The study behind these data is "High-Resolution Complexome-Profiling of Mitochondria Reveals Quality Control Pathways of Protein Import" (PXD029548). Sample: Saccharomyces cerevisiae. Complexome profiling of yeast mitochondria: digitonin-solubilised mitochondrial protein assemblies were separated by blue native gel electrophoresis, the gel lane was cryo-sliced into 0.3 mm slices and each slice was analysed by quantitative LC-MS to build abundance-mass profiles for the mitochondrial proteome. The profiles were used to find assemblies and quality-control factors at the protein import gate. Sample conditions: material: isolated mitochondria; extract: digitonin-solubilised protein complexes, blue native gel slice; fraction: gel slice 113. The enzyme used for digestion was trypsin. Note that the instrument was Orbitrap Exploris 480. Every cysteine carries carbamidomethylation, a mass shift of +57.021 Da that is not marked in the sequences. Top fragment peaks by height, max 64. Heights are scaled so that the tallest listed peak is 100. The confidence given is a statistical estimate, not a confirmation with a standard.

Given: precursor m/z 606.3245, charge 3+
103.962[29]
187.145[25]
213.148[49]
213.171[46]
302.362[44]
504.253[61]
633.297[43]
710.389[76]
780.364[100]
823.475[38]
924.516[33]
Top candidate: LRPDVEITLFESQNR - highly likely, 90%
Modifications: none; Bonds covered: 6 of 14; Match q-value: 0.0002; Protein match: Protoporphyrinogen oxidase (HEM14, P40012); Residues: 33-47; Species: Saccharomyces cerevisiae; Precursor neutral mass: 1815.952 Da
Labelled peaks:
m/z 780.364: y6
m/z 710.389: b6
m/z 504.253: y4
m/z 633.297: y5
m/z 823.475: b7
m/z 924.516: b8